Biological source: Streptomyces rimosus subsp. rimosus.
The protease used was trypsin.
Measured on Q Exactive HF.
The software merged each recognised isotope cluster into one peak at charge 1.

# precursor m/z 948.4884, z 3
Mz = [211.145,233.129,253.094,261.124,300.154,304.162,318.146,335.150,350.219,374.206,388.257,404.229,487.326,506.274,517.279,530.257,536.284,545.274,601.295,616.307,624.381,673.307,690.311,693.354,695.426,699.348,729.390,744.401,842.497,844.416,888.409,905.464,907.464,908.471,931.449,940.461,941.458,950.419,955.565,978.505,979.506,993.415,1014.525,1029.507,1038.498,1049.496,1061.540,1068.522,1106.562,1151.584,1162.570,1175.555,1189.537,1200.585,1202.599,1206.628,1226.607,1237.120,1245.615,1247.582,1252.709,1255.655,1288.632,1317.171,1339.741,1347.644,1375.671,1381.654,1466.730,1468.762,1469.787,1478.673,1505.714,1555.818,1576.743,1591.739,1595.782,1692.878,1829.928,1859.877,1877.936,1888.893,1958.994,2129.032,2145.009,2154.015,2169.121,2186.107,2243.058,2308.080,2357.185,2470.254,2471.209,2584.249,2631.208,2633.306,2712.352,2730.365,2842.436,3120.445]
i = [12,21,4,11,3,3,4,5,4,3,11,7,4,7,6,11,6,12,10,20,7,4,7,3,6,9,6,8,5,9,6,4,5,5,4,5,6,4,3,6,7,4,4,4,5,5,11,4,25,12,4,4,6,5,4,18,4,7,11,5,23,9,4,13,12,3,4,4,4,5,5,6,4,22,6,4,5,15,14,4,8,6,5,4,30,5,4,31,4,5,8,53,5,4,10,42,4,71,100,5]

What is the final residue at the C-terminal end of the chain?
K (lysine).

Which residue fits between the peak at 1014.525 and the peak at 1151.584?
Gap of 137.059 observed, consistent with residue mass 137.059 for histidine (H).

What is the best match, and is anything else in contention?
IPYGGGIGAVEHHSESPEALFAHVAGLK 99%

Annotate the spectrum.
388.257 y4; 487.326 y5; 624.381 y6; 695.426 y7; 842.497 y8; 955.565 y9; 1252.709 y12; 1339.741 y13; 1468.762 y14; 1555.818 y15; 1692.878 y16; 1829.928 y17; 1958.994 y18; 1029.507 y19^2; 2186.107 y21; 2470.254 y25; 2633.306 y26; 1317.171 y26^2; 2730.365 y27; 211.145 b2; 374.206 b3; 545.274 b6; 1014.525 b11; 1151.584 b12; 1288.632 b13; 1375.671 b14; 1591.739 b16; 1888.893 b19; 2584.249 b26; 1226.607 y25-H2O^2; 2712.352 y27-H2O; 517.279 a6; 233.129 int PY-CO; 261.124 int PY; 300.154 int AVE; 318.146 int PYG

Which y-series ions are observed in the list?
y4, y5, y6, y7, y8, y9, y12, y13, y14, y15, y16, y17, y18, y19, y21, y25, y26 and y27.

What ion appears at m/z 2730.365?
m/z 2730.365 is assigned as y27, that is, the last 27 residues (PYGGGIGAVEHHSESPEALFAHVAGLK), charge 1+.

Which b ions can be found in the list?
b2, b3, b6, b11, b12, b13, b14, b16, b19 and b26.

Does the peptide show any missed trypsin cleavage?
Zero missed sites.